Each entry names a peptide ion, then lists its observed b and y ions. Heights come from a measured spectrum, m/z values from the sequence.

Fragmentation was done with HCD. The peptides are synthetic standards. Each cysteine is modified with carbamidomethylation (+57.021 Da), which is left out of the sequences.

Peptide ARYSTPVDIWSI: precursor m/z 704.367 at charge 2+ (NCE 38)
- 132.102 | 5 [y1]
- 219.134 | 10 [y2]
- 228.146 | 1 [b2]
- 338.674 | 3 [b6²⁺]
- 478.241 | 1 [b4]
- 579.289 | 11 [b5]
- 595.304 | 3 [b10²⁺]
- 775.410 | 5 [b7]
- 890.437 | 100 [b8]
- 1003.521 | 15 [b9]
- 1189.600 | 2 [b10]

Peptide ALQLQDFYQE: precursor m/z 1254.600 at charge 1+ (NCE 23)
- 313.187 | 20 [b3]
- 426.271 | 21 [b4]
- 554.330 | 24 [b5]
- 669.357 | 36 [b6]
- 816.425 | 91 [b7]
- 829.336 | 30 [y6]
- 942.420 | 25 [y7]
- 979.488 | 100 [b8]
- 1070.479 | 14 [y8]
- 1107.547 | 68 [b9]

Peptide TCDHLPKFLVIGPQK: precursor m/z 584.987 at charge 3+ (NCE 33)
- 147.113 | 20 [y1]
- 262.086 | 15 [b2]
- 271.668 | 1 [y5²⁺]
- 275.171 | 3 [y2]
- 362.658 | 1 [b6²⁺]
- 372.224 | 44 [y3]
- 377.113 | 7 [b3]
- 426.705 | 16 [b7²⁺]
- 429.246 | 100 [y4]
- 500.239 | 34 [b8²⁺]
- 514.171 | 38 [b4]
- 515.326 | 3 [y9²⁺]
- 542.330 | 98 [y5]
- 556.781 | 27 [b9²⁺]
- 563.853 | 10 [y10²⁺]
- 606.316 | 14 [b10²⁺]
- 620.395 | 4 [y11²⁺]
- 627.255 | 82 [b5]
- 641.398 | 80 [y6]
- 662.858 | 2 [b11²⁺]
- 688.924 | 5 [y12²⁺]
- 691.368 | 4 [b12²⁺]
- 724.308 | 8 [b6]
- 739.895 | 1 [b13²⁺]
- 746.438 | 9 [y13²⁺]
- 754.482 | 39 [y7]
- 826.453 | 6 [y14²⁺]
- 852.403 | 9 [b7]
- 901.551 | 23 [y8]
- 999.472 | 4 [b8]
- 1029.646 | 3 [y9]
- 1112.556 | 4 [b9]
- 1126.698 | 17 [y10]
- 1211.624 | 4 [b10]
- 1324.708 | 1 [b11]

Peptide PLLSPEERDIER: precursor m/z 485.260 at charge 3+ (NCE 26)
- 175.119 | 4 [y1]
- 211.144 | 14 [b2]
- 324.228 | 3 [b3]
- 344.690 | 2 [y5²⁺]
- 409.212 | 7 [y6²⁺]
- 411.260 | 1 [b4]
- 417.246 | 3 [y3]
- 522.259 | 9 [y8²⁺]
- 565.775 | 26 [y9²⁺]
- 622.318 | 100 [y10²⁺]
- 678.859 | 43 [y11²⁺]

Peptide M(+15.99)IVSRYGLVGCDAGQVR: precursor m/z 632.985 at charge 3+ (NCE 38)
- 175.119 | 49 [y1]
- 261.127 | 23 [b2]
- 274.187 | 6 [y2]
- 323.169 | 5 [y6²⁺]
- 360.195 | 8 [b3]
- 412.210 | 6 [b7²⁺]
- 459.267 | 20 [y4]
- 530.305 | 100 [y5]
- 645.331 | 44 [y6]
- 769.381 | 30 [y14²⁺]
- 805.362 | 17 [y7]
- 818.915 | 66 [y15²⁺]
- 823.413 | 17 [b7]
- 862.384 | 87 [y8]
- 875.457 | 13 [y16²⁺]
- 936.497 | 16 [b8]
- 961.452 | 25 [y9]
- 1074.536 | 4 [y10]
- 1131.557 | 11 [y11]
- 1294.621 | 11 [y12]

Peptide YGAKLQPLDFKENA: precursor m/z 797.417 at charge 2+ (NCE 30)
- 204.098 | 8 [y2]
- 221.092 | 23 [b2]
- 292.129 | 16 [b3]
- 333.140 | 8 [y3]
- 420.224 | 34 [b4]
- 461.235 | 30 [y4]
- 493.769 | 3 [b9²⁺]
- 533.308 | 63 [b5]
- 608.304 | 36 [y5]
- 631.351 | 3 [b11²⁺]
- 651.856 | 12 [y11²⁺]
- 661.367 | 97 [b6]
- 687.375 | 12 [y12²⁺]
- 695.872 | 31 [b12²⁺]
- 715.886 | 8 [y13²⁺]
- 723.331 | 15 [y6]
- 752.893 | 19 [b13²⁺]
- 758.420 | 4 [b7]
- 836.415 | 4 [y7]
- 871.504 | 15 [b8]
- 933.468 | 100 [y8]
- 986.531 | 30 [b9]
- 1061.526 | 7 [y9]
- 1133.599 | 24 [b10]
- 1174.610 | 16 [y10]
- 1261.694 | 7 [b11]

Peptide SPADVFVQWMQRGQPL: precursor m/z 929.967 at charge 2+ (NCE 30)
- 185.092 | 14 [b2]
- 229.155 | 100 [y2]
- 256.129 | 15 [b3]
- 371.156 | 65 [b4]
- 470.225 | 40 [b5]
- 570.336 | 13 [y5]
- 617.293 | 30 [b6]
- 698.394 | 15 [y6]
- 716.361 | 19 [b7]
- 829.435 | 31 [y7]
- 844.420 | 10 [b8]
- 1015.514 | 57 [y8]
- 1143.573 | 68 [y9]
- 1161.540 | 19 [b10]
- 1242.641 | 56 [y10]
- 1389.710 | 60 [y11]
- 1603.805 | 14 [y13]
- 1630.779 | 28 [b14]

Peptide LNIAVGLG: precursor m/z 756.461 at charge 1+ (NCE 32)
- 189.123 | 6 [y2]
- 228.134 | 100 [b2]
- 246.145 | 5 [y3]
- 341.218 | 73 [b3]
- 345.213 | 5 [y4]
- 412.255 | 44 [b4]
- 511.324 | 8 [b5]
- 568.345 | 15 [b6]
- 681.429 | 5 [b7]

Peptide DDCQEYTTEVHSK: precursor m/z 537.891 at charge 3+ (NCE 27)
- 147.113 | 5 [y1]
- 231.061 | 67 [b2]
- 234.145 | 22 [y2]
- 235.640 | 1 [y4²⁺]
- 300.161 | 4 [y5²⁺]
- 350.685 | 28 [y6²⁺]
- 371.204 | 29 [y3]
- 391.092 | 26 [b3]
- 401.209 | 30 [y7²⁺]
- 470.272 | 36 [y4]
- 482.740 | 28 [y8²⁺]
- 519.150 | 12 [b4]
- 547.262 | 24 [y9²⁺]
- 599.315 | 42 [y5]
- 611.291 | 29 [y10²⁺]
- 648.193 | 45 [b5]
- 691.306 | 100 [y11²⁺]
- 700.362 | 80 [y6]
- 748.820 | 9 [y12²⁺]
- 801.410 | 54 [y7]
- 811.256 | 11 [b6]
- 912.304 | 3 [b7]
- 964.473 | 20 [y8]
- 1093.516 | 12 [y9]

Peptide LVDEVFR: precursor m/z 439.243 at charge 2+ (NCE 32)
- 175.119 | 9 [y1]
- 213.160 | 9 [b2]
- 322.187 | 4 [y2]
- 328.187 | 2 [b3]
- 421.256 | 11 [y3]
- 550.298 | 23 [y4]
- 665.325 | 100 [y5]
- 764.394 | 26 [y6]

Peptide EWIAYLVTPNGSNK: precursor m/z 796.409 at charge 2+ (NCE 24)
- 147.113 | 2 [y1]
- 261.156 | 3 [y2]
- 316.129 | 58 [b2]
- 348.188 | 9 [y3]
- 405.209 | 5 [y4]
- 429.213 | 32 [b3]
- 500.250 | 23 [b4]
- 519.252 | 4 [y5]
- 546.788 | 2 [y10²⁺]
- 616.305 | 73 [y6]
- 663.314 | 28 [b5]
- 717.353 | 98 [y7]
- 731.888 | 2 [y13²⁺]
- 776.398 | 26 [b6]
- 816.421 | 100 [y8]
- 875.466 | 16 [b7]
- 929.505 | 96 [y9]
- 976.514 | 7 [b8]
- 1092.568 | 82 [y10]
- 1163.605 | 82 [y11]
- 1244.631 | 1 [b11]
- 1276.690 | 33 [y12]